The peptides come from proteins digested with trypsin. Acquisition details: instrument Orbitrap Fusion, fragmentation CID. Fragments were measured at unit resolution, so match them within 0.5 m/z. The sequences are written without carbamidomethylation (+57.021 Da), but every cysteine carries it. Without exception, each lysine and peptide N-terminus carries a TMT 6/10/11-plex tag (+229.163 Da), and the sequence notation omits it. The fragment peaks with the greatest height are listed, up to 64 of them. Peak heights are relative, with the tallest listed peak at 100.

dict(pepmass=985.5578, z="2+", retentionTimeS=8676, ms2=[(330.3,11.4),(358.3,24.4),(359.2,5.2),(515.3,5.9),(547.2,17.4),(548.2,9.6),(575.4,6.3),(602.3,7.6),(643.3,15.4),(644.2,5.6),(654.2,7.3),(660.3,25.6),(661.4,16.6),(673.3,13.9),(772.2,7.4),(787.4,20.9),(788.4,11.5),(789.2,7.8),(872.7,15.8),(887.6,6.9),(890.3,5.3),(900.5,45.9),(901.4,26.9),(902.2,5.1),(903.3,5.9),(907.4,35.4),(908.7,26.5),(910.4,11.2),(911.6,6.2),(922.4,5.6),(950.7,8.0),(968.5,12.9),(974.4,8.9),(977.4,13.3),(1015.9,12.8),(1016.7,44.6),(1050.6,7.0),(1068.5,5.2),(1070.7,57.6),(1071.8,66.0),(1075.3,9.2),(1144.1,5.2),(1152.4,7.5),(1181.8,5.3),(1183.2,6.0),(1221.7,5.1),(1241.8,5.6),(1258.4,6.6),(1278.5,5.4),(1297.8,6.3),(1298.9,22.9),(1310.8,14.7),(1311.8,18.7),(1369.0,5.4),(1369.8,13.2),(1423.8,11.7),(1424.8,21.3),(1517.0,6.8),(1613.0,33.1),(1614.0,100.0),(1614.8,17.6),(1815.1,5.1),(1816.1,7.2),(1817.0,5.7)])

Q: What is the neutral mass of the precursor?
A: Applying (m/z − 1.00728) × 2 yields 1969.101 Da.

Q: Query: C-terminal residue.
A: R, arginine.

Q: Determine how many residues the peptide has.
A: A total of 16 residues.

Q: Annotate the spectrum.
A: 547.2 y4, 660.3 y5, 1070.7 y9, 1297.8 y12, 1613.0 y15, 358.3 b1, 602.3 b3, 673.3 b4, 787.4 b6, 900.5 b7, 1068.5 b9, 1181.8 b10, 1310.8 b11, 1423.8 b12, 643.3 y5-17, 1050.6 b9-18, 330.3 a1, 872.7 a7, 359.2 b1 isotope, 644.2 y5-17 isotope, 788.4 b6 isotope, 901.4 b7 isotope

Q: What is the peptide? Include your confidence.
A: QPFAGGIPAIEIPQFR
Confidence: confident, 99%